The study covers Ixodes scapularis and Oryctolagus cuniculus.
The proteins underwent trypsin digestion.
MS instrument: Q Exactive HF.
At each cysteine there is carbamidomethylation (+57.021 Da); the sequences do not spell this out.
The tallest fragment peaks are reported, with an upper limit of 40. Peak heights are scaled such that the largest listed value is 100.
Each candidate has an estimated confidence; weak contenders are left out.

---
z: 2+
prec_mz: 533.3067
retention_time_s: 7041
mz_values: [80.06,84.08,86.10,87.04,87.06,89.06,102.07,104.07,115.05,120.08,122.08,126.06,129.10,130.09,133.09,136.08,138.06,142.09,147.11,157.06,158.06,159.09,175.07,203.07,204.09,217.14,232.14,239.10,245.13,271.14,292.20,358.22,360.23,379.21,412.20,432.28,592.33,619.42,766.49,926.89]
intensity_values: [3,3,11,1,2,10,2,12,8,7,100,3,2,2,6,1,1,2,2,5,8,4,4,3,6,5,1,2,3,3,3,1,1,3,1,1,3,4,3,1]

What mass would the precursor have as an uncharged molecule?
Multiplying (m/z − 1.00728) by 2 gives a neutral mass of 1064.599 Da.

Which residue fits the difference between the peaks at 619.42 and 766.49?
The match is phenylalanine (F): gap 147.07, residue mass 147.07.

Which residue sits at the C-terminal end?
Residue: lysine (K).

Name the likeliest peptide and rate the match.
{"SDPFLVFLK": "confident, 99%"}

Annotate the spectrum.
86.10	imm(L/I)
120.08	imm(F)
175.07	a2
619.42	y5
84.08	imm(K-NH3)
203.07	b2
766.49	y6
147.11	y1
130.09	y1-NH3
129.10	y1-H2O
432.28	y7++